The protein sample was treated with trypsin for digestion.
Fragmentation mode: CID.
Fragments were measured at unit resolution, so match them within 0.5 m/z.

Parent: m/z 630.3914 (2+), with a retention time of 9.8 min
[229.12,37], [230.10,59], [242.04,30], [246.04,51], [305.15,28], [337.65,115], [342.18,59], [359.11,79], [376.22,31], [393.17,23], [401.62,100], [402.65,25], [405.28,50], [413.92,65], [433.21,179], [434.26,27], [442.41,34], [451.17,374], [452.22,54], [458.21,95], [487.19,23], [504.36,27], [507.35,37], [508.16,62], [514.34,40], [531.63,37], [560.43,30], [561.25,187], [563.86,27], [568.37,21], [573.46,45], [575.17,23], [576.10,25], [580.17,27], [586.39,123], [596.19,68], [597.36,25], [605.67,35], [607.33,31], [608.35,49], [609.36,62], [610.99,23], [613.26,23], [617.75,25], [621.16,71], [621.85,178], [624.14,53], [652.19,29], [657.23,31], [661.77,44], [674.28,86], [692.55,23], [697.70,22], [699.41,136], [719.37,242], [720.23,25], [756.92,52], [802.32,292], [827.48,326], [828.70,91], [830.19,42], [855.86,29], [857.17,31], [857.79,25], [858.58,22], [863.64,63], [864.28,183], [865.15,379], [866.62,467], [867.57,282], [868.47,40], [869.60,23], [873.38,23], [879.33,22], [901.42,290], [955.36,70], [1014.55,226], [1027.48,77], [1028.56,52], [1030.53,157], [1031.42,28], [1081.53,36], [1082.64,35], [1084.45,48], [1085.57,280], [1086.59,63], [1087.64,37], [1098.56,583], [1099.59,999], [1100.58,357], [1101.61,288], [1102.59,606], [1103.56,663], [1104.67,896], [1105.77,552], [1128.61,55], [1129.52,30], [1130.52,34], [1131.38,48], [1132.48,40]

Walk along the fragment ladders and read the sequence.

Precursor record: m/z 630.3914 | charge 2+ | neutral mass 1258.768 Da.

Take water plus a proton (19.018) as the start and read the y series from the C-terminus:
y2 246.04: +227.02 = tentatively A + R, or L/I + N, or Q + V, order unknown
y3 359.11: +113.07 = L/I
y4 458.21: +99.10 = V
y5 586.39: +128.18 = Q
y6 699.41: +113.02 = L/I
y7 827.48: +128.07 = Q
Taking the last y ion from MH+ leaves 432.30 = Q with the terminal +304.21

In the b series, reading runs from the N-terminus and begins at a proton (1.007):
b1 433.21: +432.20 = Q with the terminal +304.21
b2 561.25: +128.04 = Q
b3 674.28: +113.03 = L/I
b4 802.32: +128.04 = Q
b5 901.42: +99.10 = V
b6 1014.55: +113.13 = L/I
b7 1085.57: +71.02 = A
Step from the final b ion to the whole peptide (MH+ - H2O): 156.19 = R

Sequence matched: [iTRAQ8plex]-QQLQVLAR (theoretical mass 1258.766 Da). The mass differences alone cannot distinguish L from I.

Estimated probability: 0.99
Peak labels: 246.04: y2; 359.11: y3; 458.21: y4; 586.39: y5; 699.41: y6; 827.48: y7; 433.21: b1; 561.25: b2; 674.28: b3; 802.32: b4; 901.42: b5; 1014.55: b6; 1085.57: b7; 342.18: y3-17; 657.23: b3-17; 405.28: a1; 434.26: b1 isotope; 1086.59: b7 isotope